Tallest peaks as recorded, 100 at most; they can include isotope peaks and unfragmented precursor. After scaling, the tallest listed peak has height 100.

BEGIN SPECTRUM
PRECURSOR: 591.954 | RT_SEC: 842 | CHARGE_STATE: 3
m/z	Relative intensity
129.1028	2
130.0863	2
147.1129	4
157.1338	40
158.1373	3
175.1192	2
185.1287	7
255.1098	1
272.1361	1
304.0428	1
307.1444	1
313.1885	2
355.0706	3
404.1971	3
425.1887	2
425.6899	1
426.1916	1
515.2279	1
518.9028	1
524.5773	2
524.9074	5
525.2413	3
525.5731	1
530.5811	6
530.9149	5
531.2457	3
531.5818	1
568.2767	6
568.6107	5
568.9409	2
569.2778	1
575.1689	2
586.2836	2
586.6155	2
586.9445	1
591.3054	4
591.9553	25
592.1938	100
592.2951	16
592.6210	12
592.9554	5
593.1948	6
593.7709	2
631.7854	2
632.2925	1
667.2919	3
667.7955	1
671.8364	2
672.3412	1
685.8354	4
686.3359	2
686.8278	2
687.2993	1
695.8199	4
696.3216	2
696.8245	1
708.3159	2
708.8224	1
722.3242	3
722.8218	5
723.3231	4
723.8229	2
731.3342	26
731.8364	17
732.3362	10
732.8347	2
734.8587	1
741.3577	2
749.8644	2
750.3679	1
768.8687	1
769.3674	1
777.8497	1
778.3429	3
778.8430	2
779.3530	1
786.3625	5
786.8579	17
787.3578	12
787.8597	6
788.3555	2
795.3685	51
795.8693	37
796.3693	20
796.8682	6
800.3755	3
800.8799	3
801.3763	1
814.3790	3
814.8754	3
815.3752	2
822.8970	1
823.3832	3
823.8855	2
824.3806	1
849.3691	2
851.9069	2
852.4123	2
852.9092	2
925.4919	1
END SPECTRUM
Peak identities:
y1 +K 147.11
y2 +C(cam) 307.14
y3 +P 404.20
y6 +C(cam)RE 849.37
y6^2+ 425.19
y9^2+ +RQE 631.79
y10^2+ +Q 695.82
y11^2+ +A 731.33
y12^2+ +Q 795.37
y12^3+ 530.58
y13^2+ +I 851.91
y13^3+ 568.28
b2 +AI 185.13
b3 +Q 313.19
b8 925.49
b11^2+ +C(cam)RE 685.84
b13^2+ +PC(cam) 814.38
y1-H2O 129.10
y1-NH3 130.09
y4-H2O 515.23
y10-NH3^2+ 687.30
y11-H2O^2+ 722.32
y11-NH3^2+ 722.82
y12-H2O^2+ 786.36
y12-NH3^2+ 786.86
a2 157.13
p-NH3^3+ 586.28
p^3+ 591.96
a2 isotope 158.14
y6^2+ isotope 425.69
y6^2+ 2nd isotope 426.19
y12^3+ isotope 530.91
y12^3+ 2nd isotope 531.25
y12^3+ 3rd isotope 531.58
y13^3+ isotope 568.61
y13^3+ 2nd isotope 568.94
y13^3+ 3rd isotope 569.28
p-NH3^3+ isotope 586.62
p-NH3^3+ 2nd isotope 586.94
p^3+ isotope 592.30
y9^2+ isotope 632.29
b11^2+ isotope 686.34
y10^2+ isotope 696.32
y10^2+ 2nd isotope 696.82
y11-NH3^2+ isotope 723.32
y11-NH3^2+ 2nd isotope 723.82
y11^2+ isotope 731.84
y11^2+ 2nd isotope 732.34
y11^2+ 3rd isotope 732.83
y12-NH3^2+ isotope 787.36
y12-NH3^2+ 2nd isotope 787.86
y12-NH3^2+ 3rd isotope 788.36
y12^2+ isotope 795.87
y12^2+ 2nd isotope 796.37
y12^2+ 3rd isotope 796.87
b13^2+ isotope 814.88
b13^2+ 2nd isotope 815.38
y13^2+ isotope 852.41
y13^2+ 2nd isotope 852.91
Candidates:
- AIQAQRQEC(cam)REPC(cam)K	0.99
PTMs: carbamidomethylation on C9 and carbamidomethylation on C13
Calculated monoisotopic mass: 1772.8410 Da
Matched intensity: 68%
Bonds covered: 9 of 13
Protein match: Fibrinogen beta chain (fgb, A0A8C4DSN1)
Protein positions: 218-231
Precursor neutral mass: 1772.840 Da
Residues the ladder does not order: R6-E8, C9-E11

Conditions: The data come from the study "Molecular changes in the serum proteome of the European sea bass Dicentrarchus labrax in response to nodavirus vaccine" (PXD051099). The sample is from Dicentrarchus labrax. The study characterises the serum proteome of European sea bass by shotgun proteomics and compares serum from fish vaccinated against red-spotted grouper nervous necrosis nodavirus (RGNNV) with serum from unvaccinated fish. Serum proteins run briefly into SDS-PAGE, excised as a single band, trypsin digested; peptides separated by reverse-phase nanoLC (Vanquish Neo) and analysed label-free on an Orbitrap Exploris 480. The protein sample was treated with trypsin for digestion. What were the spectra measured on? Orbitrap Exploris 480.